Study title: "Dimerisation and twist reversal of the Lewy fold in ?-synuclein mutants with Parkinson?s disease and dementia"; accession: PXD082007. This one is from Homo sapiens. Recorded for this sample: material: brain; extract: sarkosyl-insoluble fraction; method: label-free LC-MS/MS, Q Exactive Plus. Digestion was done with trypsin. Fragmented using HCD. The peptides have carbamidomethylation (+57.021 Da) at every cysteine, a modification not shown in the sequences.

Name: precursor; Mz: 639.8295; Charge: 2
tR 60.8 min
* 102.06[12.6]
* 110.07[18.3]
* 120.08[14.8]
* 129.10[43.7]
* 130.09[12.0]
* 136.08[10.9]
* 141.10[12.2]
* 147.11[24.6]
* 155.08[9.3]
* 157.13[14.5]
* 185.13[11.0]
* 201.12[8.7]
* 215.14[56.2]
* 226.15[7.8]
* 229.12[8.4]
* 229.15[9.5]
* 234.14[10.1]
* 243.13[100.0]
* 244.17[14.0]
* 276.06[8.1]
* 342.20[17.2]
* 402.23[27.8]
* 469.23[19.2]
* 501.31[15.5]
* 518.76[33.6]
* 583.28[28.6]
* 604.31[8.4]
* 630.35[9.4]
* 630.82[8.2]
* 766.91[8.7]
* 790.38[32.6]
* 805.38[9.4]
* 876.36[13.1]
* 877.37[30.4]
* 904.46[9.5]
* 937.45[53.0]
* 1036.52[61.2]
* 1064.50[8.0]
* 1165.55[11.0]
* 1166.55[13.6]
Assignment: IEVFCERTPK, very high, 99%
Elemental formula: C56H91N15O17S
Theoretical neutral mass: 1277.6438 Da
Mass error: +0.5 ppm
Share of listed intensity explained: 73%
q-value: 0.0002
Source protein: Peptidyl-prolyl cis-trans isomerase-like 3 (PPIL3, Q9H2H8)
Location: 14-23
Organism: Homo sapiens
Measured neutral mass: 1277.644 Da
Stretches of unproven order: R7-T8
Fragment assignments:
| m/z | ion |
|---|---|
| 102.06 | imm. E |
| 120.08 | imm. F |
| 129.10 | y(1)-H2O |
| 130.09 | y(1)-NH3 |
| 147.11 | y(1) |
| 201.12 | internal EV-CO |
| 215.14 | a(2) |
| 226.15 | y(2)-H2O |
| 229.12 | internal EV |
| 243.13 | b(2) |
| 244.17 | y(2) |
| 342.20 | b(3) |
| 469.23 | y(7)++ |
| 501.31 | y(4) |
| 518.76 | y(8)++ |
| 583.28 | y(9)++ |
| 630.35 | y(5) |
| 630.82 | precursor-H2O++ |
| 790.38 | y(6) |
| 937.45 | y(7) |
| 1036.52 | y(8) |
| 1165.55 | y(9) |
| 1166.55 | y(9) M+1 |